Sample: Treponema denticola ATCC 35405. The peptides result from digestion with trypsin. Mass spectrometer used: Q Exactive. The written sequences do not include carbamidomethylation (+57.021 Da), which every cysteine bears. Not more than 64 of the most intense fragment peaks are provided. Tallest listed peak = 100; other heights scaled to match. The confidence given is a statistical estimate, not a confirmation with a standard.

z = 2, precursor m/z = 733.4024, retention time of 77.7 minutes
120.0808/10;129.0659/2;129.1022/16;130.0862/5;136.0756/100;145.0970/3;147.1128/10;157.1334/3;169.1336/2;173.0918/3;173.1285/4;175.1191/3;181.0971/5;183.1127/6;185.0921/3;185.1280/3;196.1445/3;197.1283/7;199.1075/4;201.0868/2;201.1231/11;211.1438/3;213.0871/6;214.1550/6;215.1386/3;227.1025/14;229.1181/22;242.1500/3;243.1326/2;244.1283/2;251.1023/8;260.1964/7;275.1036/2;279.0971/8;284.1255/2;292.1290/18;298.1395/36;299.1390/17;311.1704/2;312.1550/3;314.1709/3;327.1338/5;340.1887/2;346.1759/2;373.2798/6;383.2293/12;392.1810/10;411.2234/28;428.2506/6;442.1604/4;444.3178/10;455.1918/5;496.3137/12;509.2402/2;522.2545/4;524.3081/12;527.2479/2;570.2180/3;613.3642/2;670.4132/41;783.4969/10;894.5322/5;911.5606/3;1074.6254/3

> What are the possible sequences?
IDYYQIPEALLK (prob. 0.99)

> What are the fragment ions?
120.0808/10 [unassigned];129.0659/2 [unassigned];129.1022/16 [y1-H2O];130.0862/5 [y1-NH3];136.0756/100 [immonium Y];145.0970/3 [unassigned];147.1128/10 [y1];157.1334/3 [int AL-CO];169.1336/2 [unassigned];173.0918/3 [int EA-CO];173.1285/4 [unassigned];175.1191/3 [unassigned];181.0971/5 [unassigned];183.1127/6 [unassigned];185.0921/3 [unassigned];185.1280/3 [int AL];196.1445/3 [unassigned];197.1283/7 [unassigned];199.1075/4 [int PE-CO];201.0868/2 [int EA];201.1231/11 [a2];211.1438/3 [int IP];213.0871/6 [unassigned];214.1550/6 [int QI-CO];215.1386/3 [unassigned];227.1025/14 [int PE];229.1181/22 [b2];242.1500/3 [int QI];243.1326/2 [unassigned];244.1283/2 [unassigned];251.1023/8 [int DY-CO];260.1964/7 [y2];275.1036/2 [unassigned];279.0971/8 [int DY];284.1255/2 [unassigned];292.1290/18 [int YQ];298.1395/36 [int PEA];299.1390/17 [int YY-CO];311.1704/2 [unassigned];312.1550/3 [unassigned];314.1709/3 [int EAL];327.1338/5 [int YY];340.1887/2 [int IPE];346.1759/2 [unassigned];373.2798/6 [y3];383.2293/12 [unassigned];392.1810/10 [b3];411.2234/28 [int IPEA];428.2506/6 [unassigned];442.1604/4 [int DYY];444.3178/10 [y4];455.1918/5 [int YYQ];496.3137/12 [unassigned];509.2402/2 [unassigned];522.2545/4 [unassigned];524.3081/12 [int PEALL];527.2479/2 [unassigned];570.2180/3 [int DYYQ];613.3642/2 [unassigned];670.4132/41 [y6];783.4969/10 [y7];894.5322/5 [y8-NH3];911.5606/3 [y8];1074.6254/3 [y9]

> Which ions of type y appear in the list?
y1, y2, y3, y4, y6, y7, y8 and y9.

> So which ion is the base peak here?
Peak m/z 136.0756 -> immonium Y: the immonium ion of tyrosine.

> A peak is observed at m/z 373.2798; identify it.
The ion y3 gives the peak at m/z 373.2798; it corresponds to the last 3 residues (LLK), charge 1+.